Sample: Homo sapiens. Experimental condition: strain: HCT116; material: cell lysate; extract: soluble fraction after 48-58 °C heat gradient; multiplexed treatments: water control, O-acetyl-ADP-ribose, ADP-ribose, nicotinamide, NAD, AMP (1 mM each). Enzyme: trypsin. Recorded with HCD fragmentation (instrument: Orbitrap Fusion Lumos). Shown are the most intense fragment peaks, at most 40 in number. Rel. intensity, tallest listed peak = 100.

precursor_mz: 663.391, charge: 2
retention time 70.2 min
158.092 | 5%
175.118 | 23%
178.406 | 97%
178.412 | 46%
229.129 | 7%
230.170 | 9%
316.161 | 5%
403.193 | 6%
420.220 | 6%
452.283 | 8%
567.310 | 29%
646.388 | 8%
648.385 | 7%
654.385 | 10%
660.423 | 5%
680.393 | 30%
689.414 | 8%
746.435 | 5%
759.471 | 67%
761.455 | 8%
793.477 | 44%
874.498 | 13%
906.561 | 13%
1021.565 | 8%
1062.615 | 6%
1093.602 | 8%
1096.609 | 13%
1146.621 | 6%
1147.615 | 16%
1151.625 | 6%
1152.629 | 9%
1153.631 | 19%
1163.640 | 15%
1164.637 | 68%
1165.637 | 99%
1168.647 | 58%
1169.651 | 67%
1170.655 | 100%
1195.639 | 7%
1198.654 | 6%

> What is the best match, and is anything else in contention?
(tmtpro)-FDLLISSAR
Probability: 99%

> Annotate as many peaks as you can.
175.12 -> y1 | 420.22 -> y4 | 646.39 -> y6 | 759.47 -> y7 | 874.50 -> y8 | 452.28 -> b1 | 567.31 -> b2 | 680.39 -> b3 | 793.48 -> b4 | 906.56 -> b5 | 158.09 -> y1-NH3 | 229.13 -> y2-NH3 | 316.16 -> y3-NH3 | 403.19 -> y4-NH3 | 1062.62 -> b7-H2O | 654.39 -> precursor-H2O++